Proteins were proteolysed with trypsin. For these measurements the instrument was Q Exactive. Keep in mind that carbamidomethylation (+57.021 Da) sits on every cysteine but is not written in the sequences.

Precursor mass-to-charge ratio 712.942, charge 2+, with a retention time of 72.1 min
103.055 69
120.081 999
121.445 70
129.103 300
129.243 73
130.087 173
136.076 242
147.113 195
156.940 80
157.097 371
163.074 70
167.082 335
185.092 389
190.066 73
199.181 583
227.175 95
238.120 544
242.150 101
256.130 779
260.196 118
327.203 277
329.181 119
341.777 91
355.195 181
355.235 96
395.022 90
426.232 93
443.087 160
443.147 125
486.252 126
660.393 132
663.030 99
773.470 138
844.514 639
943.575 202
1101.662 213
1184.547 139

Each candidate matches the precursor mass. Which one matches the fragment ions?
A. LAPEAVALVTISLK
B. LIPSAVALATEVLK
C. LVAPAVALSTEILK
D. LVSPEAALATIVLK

B, LIPSAVALATEVLK. How many b and y ions match? 2 for A, 8 for B, 2 for C and 2 for D.

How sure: near certain, 99%
Fragment ions:
129.10  y1-18
130.09  y1-17
147.11  y1
199.18  a2
227.18  b2
238.12  PSA-18 internal
242.15  AVA internal
256.13  PSA internal
260.20  y2
329.18  SAVA internal
355.20  PSAV internal
355.24  AVAL internal
426.23  PSAVA internal
660.39  y6
773.47  y7
844.51  y8
943.58  y9
1101.66  y11